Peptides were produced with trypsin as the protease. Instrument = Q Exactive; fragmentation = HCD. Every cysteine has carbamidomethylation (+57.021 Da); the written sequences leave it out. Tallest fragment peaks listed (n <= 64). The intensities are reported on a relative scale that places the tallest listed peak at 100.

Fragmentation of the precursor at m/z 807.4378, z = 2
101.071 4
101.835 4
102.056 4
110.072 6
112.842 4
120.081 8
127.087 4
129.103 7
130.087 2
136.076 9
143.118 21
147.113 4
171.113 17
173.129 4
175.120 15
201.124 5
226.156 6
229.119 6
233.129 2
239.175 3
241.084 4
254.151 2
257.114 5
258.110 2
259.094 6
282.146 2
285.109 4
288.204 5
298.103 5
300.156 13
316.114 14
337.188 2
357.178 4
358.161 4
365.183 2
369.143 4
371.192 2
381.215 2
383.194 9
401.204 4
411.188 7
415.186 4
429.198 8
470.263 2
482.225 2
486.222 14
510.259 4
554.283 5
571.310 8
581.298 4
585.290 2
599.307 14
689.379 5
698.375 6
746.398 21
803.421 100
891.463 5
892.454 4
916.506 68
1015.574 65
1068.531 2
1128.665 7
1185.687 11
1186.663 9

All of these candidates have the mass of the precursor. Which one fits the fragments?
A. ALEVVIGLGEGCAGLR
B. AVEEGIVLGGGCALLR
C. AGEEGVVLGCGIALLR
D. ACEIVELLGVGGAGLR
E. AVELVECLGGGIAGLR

B
Match counts for b and y ions: 2 for A, 15 for B, 3 for C, 2 for D and 4 for E.

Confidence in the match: high
Peak assignments:
m/z 803.421: y8
m/z 916.506: y9
m/z 1015.574: y10
m/z 746.398: y7
m/z 143.118: a2
m/z 171.113: b2
m/z 175.120: y1
m/z 316.114: int. EEG
m/z 599.307: b6
m/z 486.222: b5
m/z 300.156: b3
m/z 1185.687: y12
m/z 429.198: b4
m/z 571.310: a6
m/z 1128.665: y11
m/z 411.188: b4-H2O
m/z 259.094: int. EE
m/z 698.375: b7
m/z 229.119: int. VE
m/z 689.379: y6
m/z 298.103: int. EEG-H2O
m/z 201.124: int. VE-CO
m/z 288.204: y2
m/z 102.056: E immonium
m/z 401.204: a4
m/z 241.084: int. EE-H2O
m/z 358.161: int. VEE
m/z 581.298: b6-H2O
m/z 415.186: int. VEEG
m/z 282.146: b3-H2O